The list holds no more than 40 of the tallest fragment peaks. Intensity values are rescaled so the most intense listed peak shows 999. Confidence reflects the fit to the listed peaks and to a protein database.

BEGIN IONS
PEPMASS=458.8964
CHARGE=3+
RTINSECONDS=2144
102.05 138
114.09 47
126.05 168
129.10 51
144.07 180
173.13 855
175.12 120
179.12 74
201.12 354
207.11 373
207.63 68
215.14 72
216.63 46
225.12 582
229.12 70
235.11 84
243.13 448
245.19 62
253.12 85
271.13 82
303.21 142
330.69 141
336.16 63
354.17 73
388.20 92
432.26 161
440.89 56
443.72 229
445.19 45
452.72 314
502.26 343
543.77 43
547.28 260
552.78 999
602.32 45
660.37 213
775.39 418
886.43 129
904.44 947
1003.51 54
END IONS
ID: [Acetyl]-EVTVEDLDEKR
Probability correct: 85%
Also possible: something else, 15%
Modifications: acetylation on the N-terminus; Formula: C57H95N15O24; Intensity explained: 81%; Bonds covered: 10 of 10; Source protein: Chromosome condensation protein dpy-27 (dpy-27, P48996); Taxon: Caenorhabditis elegans
Peak annotations:
  552.78 y9++
  904.44 y7+
  173.13 int. VT-CO
  243.13 a2+
  775.39 y6+
  201.12 int. VT
  502.26 y8++
  452.72 y7++
  547.28 y4+
  443.72 y7-H2O++
  660.37 y5+
  144.07 a1+
  432.26 y3+
  303.21 y2+
  330.69 y5++
  102.05 Imm-E
  886.43 y7-H2O+
  175.12 y1+
  388.20 y6++
  253.12 b2-H2O+
  271.13 b2+
  354.17 b3-H2O+
  229.12 int. VE
  207.63 y3-H2O++
  1003.51 y8+
  216.63 y3++
  445.19 int. TVED
  602.32 y10++
  543.77 y9-H2O++

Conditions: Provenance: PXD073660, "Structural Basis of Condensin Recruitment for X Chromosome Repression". Taxonomy: Caenorhabditis elegans. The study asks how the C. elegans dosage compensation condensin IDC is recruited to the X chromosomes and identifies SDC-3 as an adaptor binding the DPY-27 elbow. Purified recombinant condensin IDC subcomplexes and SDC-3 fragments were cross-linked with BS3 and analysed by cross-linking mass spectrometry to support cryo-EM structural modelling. The protein sample was treated with trypsin for digestion. Data were collected on Orbitrap Ascend.